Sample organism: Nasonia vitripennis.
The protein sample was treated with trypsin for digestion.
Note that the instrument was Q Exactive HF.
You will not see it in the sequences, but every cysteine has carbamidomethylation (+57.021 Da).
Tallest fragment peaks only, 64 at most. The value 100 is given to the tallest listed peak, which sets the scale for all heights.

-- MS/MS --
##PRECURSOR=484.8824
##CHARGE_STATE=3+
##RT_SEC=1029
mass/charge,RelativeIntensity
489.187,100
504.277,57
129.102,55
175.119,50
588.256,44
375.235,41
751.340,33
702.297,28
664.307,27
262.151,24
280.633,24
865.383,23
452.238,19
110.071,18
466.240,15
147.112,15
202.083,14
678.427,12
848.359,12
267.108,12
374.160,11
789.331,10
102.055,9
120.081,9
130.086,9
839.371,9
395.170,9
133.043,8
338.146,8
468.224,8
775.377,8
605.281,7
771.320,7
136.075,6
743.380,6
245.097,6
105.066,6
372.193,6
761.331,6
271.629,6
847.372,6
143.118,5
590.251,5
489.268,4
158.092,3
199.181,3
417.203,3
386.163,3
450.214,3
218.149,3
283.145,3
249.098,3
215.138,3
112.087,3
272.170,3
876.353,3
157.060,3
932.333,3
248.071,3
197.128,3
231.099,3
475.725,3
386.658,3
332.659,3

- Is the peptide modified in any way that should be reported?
  None to report.

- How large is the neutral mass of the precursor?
  First m/z − 1.00728, then × 3: 1451.625 Da.

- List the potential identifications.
  RGCDVNSCEISR
Assignment confidence: very high, 99%

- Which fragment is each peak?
  b4 = 489.19; y4 = 504.28; y1 = 175.12; b5 = 588.26; y3 = 375.24; y6 = 751.34; b6 = 702.30; y5 = 664.31; y2 = 262.15; y7 = 865.38; int NS = 202.08; y7-17 = 848.36; b3 = 374.16; b7 = 789.33; Imm-E = 102.06; b7^2 = 395.17; Imm-C(cam) = 133.04; b7-18 = 771.32; b4^2 = 245.10; a7 = 761.33; y7-18 = 847.37; y1-17 = 158.09; b7-18^2 = 386.16; Imm-R-17 = 112.09; b8-17 = 932.33; int SC = 248.07; b7-17^2 = 386.66; y5^2 = 332.66

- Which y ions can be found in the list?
  y1, y2, y3, y4, y5, y6 and y7.

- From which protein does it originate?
  Coronin (100121211, A0A7M7QSN5), residues 322 to 333.

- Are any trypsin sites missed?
  1 left uncut: after R1.

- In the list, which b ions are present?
  b3, b4, b5, b6 and b7.